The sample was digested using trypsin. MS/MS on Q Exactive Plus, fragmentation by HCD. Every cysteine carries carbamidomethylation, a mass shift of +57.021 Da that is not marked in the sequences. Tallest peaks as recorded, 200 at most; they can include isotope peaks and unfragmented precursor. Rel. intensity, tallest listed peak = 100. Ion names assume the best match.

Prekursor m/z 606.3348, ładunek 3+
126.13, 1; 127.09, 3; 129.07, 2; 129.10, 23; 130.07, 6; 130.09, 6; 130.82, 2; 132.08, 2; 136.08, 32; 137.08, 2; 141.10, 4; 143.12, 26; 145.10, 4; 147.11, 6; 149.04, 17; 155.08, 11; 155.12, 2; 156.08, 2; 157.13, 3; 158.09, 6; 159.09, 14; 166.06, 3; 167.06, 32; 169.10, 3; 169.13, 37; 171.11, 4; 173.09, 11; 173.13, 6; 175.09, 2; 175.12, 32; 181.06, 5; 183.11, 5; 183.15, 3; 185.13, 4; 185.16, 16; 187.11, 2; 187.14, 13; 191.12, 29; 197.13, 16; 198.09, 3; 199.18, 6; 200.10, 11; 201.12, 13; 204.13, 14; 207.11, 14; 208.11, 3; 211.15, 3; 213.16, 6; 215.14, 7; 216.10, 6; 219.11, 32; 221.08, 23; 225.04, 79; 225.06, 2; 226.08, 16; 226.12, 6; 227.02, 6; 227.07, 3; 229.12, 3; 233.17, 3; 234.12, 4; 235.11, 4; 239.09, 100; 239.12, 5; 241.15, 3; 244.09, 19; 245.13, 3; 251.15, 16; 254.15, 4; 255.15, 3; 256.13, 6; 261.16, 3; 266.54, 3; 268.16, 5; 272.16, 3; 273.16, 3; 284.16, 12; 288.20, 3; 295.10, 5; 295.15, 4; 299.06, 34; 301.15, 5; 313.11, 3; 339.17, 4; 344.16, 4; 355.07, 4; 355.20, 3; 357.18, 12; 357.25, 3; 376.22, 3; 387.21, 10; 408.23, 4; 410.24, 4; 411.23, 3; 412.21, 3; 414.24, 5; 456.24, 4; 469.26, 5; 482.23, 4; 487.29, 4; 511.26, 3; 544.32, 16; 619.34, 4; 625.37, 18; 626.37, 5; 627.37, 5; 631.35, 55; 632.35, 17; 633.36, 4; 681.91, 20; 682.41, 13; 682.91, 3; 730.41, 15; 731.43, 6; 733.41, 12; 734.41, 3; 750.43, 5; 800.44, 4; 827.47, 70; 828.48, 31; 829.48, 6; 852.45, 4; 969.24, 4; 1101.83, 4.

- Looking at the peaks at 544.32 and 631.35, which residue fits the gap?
  The distance between the peaks is 87.03, which fits the residue mass of serine (S), 87.03.

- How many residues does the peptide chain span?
  Residues: 18.

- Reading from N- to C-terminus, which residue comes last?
  R (arginine).

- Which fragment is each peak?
  175.12 y1 +R | 288.20 y2 +I | 487.29 y4 +AQ | 544.32 y5 +G | 631.35 y6 +S | 730.41 y7 +V | 827.47 y8 +P | 414.24 y8^2 | 219.11 b2 +FA | 619.34 b6 | 158.09 y1-NH3 | 469.26 y9-H2O^2 | 191.12 a2 | 198.09 internal SGA-H2O | 216.10 internal SGA | 254.15 internal AVT-H2O | 272.16 internal AVT | 284.16 internal PVS | 301.15 internal TAQ | 344.16 internal SGAQ | 412.21 internal QPVS | 632.35 y6 M+1 | 633.36 y6 M+2 | 828.48 y8 M+1

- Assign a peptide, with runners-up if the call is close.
  FAVTSLATAQPVSGAQIR [firm, 99%]

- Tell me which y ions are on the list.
  y1, y2, y4, y5, y6, y7 and y8.